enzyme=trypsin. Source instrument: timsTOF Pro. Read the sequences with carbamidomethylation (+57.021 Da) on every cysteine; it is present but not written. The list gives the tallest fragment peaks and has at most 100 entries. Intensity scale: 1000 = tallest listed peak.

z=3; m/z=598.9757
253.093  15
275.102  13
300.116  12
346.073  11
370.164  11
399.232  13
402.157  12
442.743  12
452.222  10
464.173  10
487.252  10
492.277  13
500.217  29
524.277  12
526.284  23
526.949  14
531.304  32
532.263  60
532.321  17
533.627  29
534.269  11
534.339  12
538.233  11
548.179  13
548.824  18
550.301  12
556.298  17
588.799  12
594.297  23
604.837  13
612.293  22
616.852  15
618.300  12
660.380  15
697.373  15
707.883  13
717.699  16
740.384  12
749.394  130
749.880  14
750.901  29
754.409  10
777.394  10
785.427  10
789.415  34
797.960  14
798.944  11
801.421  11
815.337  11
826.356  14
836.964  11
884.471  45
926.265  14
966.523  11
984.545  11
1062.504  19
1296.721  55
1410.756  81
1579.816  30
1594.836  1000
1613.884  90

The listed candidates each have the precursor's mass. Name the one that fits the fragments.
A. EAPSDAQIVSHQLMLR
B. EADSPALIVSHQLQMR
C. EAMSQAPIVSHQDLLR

Choose A, EAPSDAQIVSHQLMLR. Matched b and y ions per candidate: 10 for A, 2 for B and 1 for C.

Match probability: 0.99
Peak assignments: 399.232 [y6 2+], 442.743 [y7 2+], 452.222 [internal VSHQ], 492.277 [y8 2+], 532.321 [y4], 548.824 [y9 2+], 660.380 [y5], 697.373 [y12-NH3 2+], 740.384 [y13-H2O 2+], 749.394 [y13 2+], 789.415 [y14-NH3 2+], 884.471 [y7], 966.523 [y8-NH3], 1410.756 [y12], 1594.836 [y14]